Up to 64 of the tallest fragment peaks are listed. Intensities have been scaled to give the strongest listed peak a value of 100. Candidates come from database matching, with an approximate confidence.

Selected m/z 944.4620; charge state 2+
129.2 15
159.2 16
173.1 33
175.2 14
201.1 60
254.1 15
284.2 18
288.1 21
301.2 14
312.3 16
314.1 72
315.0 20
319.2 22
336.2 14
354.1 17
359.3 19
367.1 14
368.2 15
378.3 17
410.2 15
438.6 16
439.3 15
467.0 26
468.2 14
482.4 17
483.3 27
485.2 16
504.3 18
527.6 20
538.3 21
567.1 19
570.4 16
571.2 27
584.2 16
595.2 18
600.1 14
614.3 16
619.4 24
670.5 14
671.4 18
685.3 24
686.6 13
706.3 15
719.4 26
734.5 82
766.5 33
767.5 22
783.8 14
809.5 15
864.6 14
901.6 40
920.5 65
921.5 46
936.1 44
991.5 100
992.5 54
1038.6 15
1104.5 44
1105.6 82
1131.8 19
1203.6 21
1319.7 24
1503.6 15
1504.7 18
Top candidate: SLLAGGADVLAWDDNAGSR, probability 99%
Molecular formula: C80H126N24O29; Theoretical neutral mass: 1886.9123 Da; Error: -1.5 ppm; Intensity explained: 46%; Neutral mass: 1886.909 Da; Order taken from the database: S1-L2, G5-A7, N15-A16, G17-S18
Peaks accounted for: y9 (991.5) | y7 (734.5) | b3 (314.1) | y8 (920.5) | b2 (201.1) | y9 M+1 (992.5) | y8 M+1 (921.5) | y10 (1104.5) | b9-H2O (766.5) | a2 (173.1) | b8 (685.3) | y6 (619.4) | y3 (319.2) | y11 (1203.6) | y5 (504.3) | b7 (570.4) | immonium W (159.2) | y15 (1503.6) | y3-H2O (301.2) | y1 (175.2)

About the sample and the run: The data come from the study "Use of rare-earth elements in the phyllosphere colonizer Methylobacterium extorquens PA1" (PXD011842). The sample was obtained from Methylorubrum extorquens PA1. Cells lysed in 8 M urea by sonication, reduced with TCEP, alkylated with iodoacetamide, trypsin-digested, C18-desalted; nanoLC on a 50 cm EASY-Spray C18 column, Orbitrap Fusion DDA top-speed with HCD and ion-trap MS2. The sample: strain: PA1; material: bacterial cells. The peptides come from proteins digested with trypsin. Note that the data were acquired on Orbitrap Fusion with HCD fragmentation. The fragment scans are low resolution (about ±0.5 m/z).